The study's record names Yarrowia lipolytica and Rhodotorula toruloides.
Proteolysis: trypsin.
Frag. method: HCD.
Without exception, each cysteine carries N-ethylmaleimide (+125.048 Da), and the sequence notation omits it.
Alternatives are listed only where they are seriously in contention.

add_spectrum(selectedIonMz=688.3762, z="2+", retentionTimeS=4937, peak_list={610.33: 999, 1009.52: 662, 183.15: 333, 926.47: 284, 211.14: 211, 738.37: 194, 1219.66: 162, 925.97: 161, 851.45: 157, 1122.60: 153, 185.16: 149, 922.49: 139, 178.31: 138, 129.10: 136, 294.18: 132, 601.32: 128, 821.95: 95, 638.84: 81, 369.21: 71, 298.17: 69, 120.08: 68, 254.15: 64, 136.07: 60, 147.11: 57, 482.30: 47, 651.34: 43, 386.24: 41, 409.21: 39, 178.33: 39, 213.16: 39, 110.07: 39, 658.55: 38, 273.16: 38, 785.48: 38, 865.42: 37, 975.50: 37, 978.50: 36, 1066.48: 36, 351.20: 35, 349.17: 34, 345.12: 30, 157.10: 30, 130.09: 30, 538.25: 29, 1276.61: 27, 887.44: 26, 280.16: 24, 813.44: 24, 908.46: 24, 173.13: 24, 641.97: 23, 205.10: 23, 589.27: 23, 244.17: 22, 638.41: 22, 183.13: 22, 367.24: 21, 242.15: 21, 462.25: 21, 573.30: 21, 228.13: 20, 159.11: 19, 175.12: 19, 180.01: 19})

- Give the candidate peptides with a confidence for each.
  GVPLSALSLEDFK, confident

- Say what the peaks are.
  [(147.11, "y1+ +K"), (294.18, "y2+ +F"), (409.21, "y3+ +D"), (538.25, "y4+ +E"), (651.34, "y5+ +L"), (738.37, "y6+ +S"), (851.45, "y7+ +L"), (922.49, "y8+ +A"), (1009.52, "y9+ +S"), (1122.60, "y10+ +L"), (1219.66, "y11+ +P"), (610.33, "y11++"), (157.10, "b2+ +GV"), (254.15, "b3+ +P"), (367.24, "b4+ +L"), (130.09, "y1-NH3+"), (601.32, "y11-H2O++"), (129.10, "a2+"), (183.15, "internal-PL-CO"), (211.14, "internal-PL"), (280.16, "internal-PLS-H2O"), (298.17, "internal-PLS"), (369.21, "internal-PLSA"), (482.30, "internal-PLSAL"), (120.08, "immonium F")]